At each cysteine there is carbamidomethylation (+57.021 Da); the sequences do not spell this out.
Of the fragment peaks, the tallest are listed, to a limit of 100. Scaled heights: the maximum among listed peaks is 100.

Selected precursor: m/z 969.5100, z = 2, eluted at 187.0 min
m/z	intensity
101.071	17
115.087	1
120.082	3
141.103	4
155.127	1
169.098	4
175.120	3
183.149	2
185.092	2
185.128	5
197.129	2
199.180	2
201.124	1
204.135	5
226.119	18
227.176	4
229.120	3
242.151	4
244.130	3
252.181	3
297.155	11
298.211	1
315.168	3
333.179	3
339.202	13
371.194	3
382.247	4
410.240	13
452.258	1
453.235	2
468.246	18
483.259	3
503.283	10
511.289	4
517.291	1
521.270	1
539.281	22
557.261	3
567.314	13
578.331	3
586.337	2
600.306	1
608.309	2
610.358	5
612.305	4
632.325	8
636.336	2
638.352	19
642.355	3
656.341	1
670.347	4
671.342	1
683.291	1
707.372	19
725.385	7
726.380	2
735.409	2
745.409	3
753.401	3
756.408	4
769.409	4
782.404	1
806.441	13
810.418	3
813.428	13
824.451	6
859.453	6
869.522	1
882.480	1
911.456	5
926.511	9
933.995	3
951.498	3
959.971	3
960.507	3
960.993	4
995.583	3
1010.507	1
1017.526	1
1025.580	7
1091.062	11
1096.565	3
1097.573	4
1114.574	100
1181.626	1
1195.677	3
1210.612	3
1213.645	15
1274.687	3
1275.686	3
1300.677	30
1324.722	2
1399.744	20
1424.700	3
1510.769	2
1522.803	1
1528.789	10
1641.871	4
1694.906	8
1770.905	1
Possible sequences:
1. APQLEVSVPSANIEGLEGK [confident, 99%]
Formula: C84H140N22O30
Protein match: Neuroblast differentiation-associated protein AHNAK (AHNAK, Q09666)
Location: 351-369
Annotated peaks: 101.071 Q immonium, 141.103 a2, 169.098 b2, 185.092 PS internal, 197.129 VP internal, 201.124 EV-CO internal, 204.135 y2, 226.119 PQ internal, 229.120 EV internal, 242.151 QL internal, 297.155 b3, 315.168 y3-H2O, 333.179 y3, 339.202 PQL internal, 371.194 QLE internal, 382.247 a4, 410.240 b4, 468.246 PQLE internal, 483.259 PSANI internal, 503.283 y5, 511.289 a5, 521.270 b5-H2O, 539.281 b5, 567.314 PQLEV internal, 610.358 a6, 632.325 y6, 638.352 b6, 707.372 b7-H2O, 725.385 b7, 745.409 y7, 806.441 b8-H2O, 824.451 b8, 859.453 y8, 933.995 y18(2+), 960.507 prec-H2O(2+), 960.993 prec-NH3(2+), 1017.526 y10, 1096.565 y11-H2O, 1097.573 y11-H2O iso1, 1114.574 y11, 1213.645 y12, 1300.677 y13, 1399.744 y14, 1510.769 y15-H2O, 1528.789 y15, 1641.871 y16

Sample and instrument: The analysed material came from Homo sapiens. The technique used to fragment the peptides was HCD.